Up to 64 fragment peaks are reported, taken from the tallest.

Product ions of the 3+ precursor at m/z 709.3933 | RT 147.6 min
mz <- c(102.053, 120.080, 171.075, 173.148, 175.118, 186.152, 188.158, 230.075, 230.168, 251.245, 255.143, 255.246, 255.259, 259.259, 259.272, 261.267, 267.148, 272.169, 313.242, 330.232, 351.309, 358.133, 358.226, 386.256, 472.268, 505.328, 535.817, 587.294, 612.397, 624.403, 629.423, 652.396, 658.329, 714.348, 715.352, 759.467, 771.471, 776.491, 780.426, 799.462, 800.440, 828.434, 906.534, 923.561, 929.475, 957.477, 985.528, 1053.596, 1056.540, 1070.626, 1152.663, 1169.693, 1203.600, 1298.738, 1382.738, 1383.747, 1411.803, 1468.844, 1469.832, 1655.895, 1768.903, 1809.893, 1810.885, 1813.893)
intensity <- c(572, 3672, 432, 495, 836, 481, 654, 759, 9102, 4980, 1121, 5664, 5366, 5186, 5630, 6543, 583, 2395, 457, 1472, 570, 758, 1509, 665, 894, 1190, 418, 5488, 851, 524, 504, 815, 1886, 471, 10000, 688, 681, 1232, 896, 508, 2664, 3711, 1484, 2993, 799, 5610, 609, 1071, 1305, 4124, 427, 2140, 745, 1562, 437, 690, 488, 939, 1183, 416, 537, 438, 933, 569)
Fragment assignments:
175.118: y(1)
272.169: y(2)
629.423: y(3)
776.491: y(4)
923.561: y(5)
1070.626: y(6)
535.817: y(6)(2+)
1169.693: y(7)
1298.738: y(8)
1468.844: y(10)
358.226: b(1)
472.268: b(2)
587.294: b(3)
658.329: b(4)
715.352: b(5)
828.434: b(6)
957.477: b(7)
1056.540: b(8)
1203.600: b(9)
255.143: y(2)-NH3
612.397: y(3)-NH3
759.467: y(4)-NH3
906.534: y(5)-NH3
1053.596: y(6)-NH3
1152.663: y(7)-NH3
330.232: a(1)
800.440: a(6)
929.475: a(7)
230.075: internal ND
358.133: internal NDAG
505.328: internal FK[TMT6plex]
652.396: internal FFK[TMT6plex]
799.462: internal FFFK[TMT6plex]
102.053: imm. E
120.080: imm. F
230.168: whole tag
Putative peptide: [TMT6plex]-QNDAGLEVFFFK[TMT6plex]PR, very strong
Mass error: -6.8 ppm | Bond coverage: 13 of 13 | Measured neutral mass: 2125.158 Da

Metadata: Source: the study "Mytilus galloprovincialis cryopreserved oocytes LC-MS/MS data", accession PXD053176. Sample species: Mytilus galloprovincialis. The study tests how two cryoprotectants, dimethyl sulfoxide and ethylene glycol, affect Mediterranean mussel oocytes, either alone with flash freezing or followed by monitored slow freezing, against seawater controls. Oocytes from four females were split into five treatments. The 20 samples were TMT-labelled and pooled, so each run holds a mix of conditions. Sample conditions: material: oocytes; multiplexed conditions: seawater control, DMSO 1.5 M, ethylene glycol 1.5 M, each cryoprotectant with flash freezing or monitored slow freezing; fraction: 7. Enzyme: trypsin. The experiment used LTQ Orbitrap Elite as its mass spectrometer.